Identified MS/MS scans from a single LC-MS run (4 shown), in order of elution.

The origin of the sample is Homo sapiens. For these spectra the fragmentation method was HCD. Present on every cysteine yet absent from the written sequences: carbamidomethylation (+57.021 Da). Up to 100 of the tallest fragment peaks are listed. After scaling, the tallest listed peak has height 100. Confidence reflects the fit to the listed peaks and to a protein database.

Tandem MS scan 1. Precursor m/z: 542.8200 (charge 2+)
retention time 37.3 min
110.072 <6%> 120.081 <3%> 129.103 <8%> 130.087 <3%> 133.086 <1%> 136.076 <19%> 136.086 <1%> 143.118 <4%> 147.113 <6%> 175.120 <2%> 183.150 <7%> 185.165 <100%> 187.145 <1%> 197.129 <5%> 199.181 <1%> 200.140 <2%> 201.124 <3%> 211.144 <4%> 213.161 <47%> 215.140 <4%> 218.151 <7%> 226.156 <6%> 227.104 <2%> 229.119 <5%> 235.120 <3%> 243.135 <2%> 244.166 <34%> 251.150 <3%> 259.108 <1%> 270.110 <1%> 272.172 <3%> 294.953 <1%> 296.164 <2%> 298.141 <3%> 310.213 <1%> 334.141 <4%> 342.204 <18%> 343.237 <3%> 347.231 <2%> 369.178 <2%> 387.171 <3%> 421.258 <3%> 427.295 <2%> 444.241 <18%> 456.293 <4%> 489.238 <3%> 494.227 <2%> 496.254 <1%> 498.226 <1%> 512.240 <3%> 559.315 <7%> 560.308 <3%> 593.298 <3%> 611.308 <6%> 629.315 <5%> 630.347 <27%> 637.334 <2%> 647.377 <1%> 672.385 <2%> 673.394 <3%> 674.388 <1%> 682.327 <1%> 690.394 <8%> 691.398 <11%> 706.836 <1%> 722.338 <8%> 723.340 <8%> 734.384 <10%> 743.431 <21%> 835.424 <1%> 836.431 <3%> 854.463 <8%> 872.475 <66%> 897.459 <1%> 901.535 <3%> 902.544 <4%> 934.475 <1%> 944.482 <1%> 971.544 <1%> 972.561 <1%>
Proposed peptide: LVEIADTVPK
ID confidence: 90%
Cleavages seen: 8 of 9
Peak annotations: [(129.103, "y1-H2O"), (130.087, "y1-NH3"), (147.113, "y1"), (185.165, "a2"), (197.129, "int(VP)"), (201.124, "int(TV)"), (213.161, "b2"), (215.140, "int(EI-CO)"), (226.156, "y2-H2O"), (229.119, "int(VE)"), (243.135, "int(EI)"), (244.166, "y2"), (342.204, "b3"), (343.237, "y3"), (559.315, "y5"), (630.347, "y6"), (743.431, "y7"), (854.463, "y8-H2O"), (872.475, "y8"), (971.544, "y9")]

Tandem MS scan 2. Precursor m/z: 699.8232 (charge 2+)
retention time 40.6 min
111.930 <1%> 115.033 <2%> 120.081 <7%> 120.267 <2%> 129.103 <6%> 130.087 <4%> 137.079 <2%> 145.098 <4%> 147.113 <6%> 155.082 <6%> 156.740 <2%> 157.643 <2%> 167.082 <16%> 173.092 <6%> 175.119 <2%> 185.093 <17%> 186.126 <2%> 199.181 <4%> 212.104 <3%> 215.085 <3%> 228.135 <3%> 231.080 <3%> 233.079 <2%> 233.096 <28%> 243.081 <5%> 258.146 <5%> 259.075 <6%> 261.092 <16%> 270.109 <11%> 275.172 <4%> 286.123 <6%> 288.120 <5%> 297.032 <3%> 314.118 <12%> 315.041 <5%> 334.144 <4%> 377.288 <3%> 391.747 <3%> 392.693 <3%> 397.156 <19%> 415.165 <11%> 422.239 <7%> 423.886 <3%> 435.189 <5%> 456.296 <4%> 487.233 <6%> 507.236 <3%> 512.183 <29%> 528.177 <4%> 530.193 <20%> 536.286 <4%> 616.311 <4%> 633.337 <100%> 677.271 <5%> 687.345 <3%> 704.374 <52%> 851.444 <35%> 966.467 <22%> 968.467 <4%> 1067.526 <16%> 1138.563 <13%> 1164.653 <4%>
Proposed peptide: Q[+0.9840]MATDFAPNFQK
ID confidence: 99%
Cleavages seen: 10 of 11
Peak annotations: [(120.081, "imm(F)"), (129.103, "y1-H2O"), (130.087, "y1-NH3"), (145.098, "int(AT-CO)"), (147.113, "y1"), (155.082, "int(AT-H2O)"), (173.092, "int(AT)"), (212.104, "int(PN)"), (233.096, "a2"), (243.081, "b2-H2O"), (258.146, "y2-NH3"), (261.092, "b2"), (270.109, "int(ATD-H2O)"), (275.172, "y2"), (288.120, "int(ATD)"), (314.118, "b3-H2O"), (415.165, "b4-H2O"), (422.239, "y3"), (435.189, "int(ATDF)"), (487.233, "int(PNFQ)"), (530.193, "b5-H2O"), (536.286, "y4"), (616.311, "y5-NH3"), (633.337, "y5"), (677.271, "b6-H2O"), (687.345, "y6-NH3"), (704.374, "y6"), (851.444, "y7"), (966.467, "y8"), (1067.526, "y9"), (1138.563, "y10")]

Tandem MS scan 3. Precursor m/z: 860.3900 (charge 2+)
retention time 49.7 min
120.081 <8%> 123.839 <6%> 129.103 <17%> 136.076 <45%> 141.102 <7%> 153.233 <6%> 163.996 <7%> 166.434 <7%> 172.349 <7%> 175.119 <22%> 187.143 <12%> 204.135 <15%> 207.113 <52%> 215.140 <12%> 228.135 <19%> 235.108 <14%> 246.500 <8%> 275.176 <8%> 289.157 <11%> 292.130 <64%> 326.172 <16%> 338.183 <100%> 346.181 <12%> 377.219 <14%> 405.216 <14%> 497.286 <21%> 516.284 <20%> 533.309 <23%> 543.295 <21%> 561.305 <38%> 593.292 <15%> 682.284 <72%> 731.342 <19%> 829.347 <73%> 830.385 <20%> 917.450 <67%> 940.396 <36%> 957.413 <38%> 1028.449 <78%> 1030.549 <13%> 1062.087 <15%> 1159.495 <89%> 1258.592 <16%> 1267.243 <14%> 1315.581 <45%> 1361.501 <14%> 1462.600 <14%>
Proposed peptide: AYGLGVMAQFGGDDYR
ID confidence: 90%
Cleavages seen: 10 of 15
Peak annotations: [(120.081, "imm(F)"), (136.076, "imm(Y)"), (175.119, "y1"), (207.113, "a2"), (228.135, "int(GLG)"), (235.108, "b2"), (292.130, "b3"), (338.183, "y2"), (377.219, "a4"), (405.216, "b4"), (533.309, "a6"), (543.295, "b6-H2O"), (561.305, "b6"), (682.284, "y6"), (829.347, "y7"), (940.396, "y8-NH3"), (957.413, "y8"), (1028.449, "y9"), (1159.495, "y10"), (1315.581, "y12")]

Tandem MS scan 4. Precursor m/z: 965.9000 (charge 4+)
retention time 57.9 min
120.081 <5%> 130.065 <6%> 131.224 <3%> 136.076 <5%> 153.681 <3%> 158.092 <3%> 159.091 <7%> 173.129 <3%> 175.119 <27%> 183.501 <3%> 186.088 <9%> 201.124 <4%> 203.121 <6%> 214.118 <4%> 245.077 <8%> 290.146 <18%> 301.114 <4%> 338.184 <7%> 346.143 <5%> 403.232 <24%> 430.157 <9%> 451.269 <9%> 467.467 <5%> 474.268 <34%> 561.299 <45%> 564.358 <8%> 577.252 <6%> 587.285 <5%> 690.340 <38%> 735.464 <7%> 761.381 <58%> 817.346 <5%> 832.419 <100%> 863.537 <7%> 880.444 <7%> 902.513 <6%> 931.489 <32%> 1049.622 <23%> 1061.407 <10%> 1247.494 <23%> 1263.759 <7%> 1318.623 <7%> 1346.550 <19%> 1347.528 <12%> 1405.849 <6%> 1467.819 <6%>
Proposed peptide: MVDLQDDEDWVNADEMEEDDFDSNAVAAESALDR picked at isotope +1
ID confidence: 85%
Cleavages seen: 16 of 33
Peak annotations: [(120.081, "imm(F)"), (158.092, "y1-NH3"), (159.091, "imm(W)"), (175.119, "y1"), (186.088, "int(NA)"), (203.121, "a2"), (214.118, "int(VN)"), (245.077, "int(DE)"), (290.146, "y2"), (301.114, "int(NAD)"), (346.143, "b3"), (403.232, "y3"), (430.157, "int(NADE)"), (474.268, "y4"), (561.299, "y5"), (587.285, "b5"), (690.340, "y6"), (761.381, "y7"), (817.346, "b7"), (832.419, "y8"), (931.489, "y9"), (1061.407, "b9"), (1247.494, "b10"), (1318.623, "y13"), (1346.550, "b11")]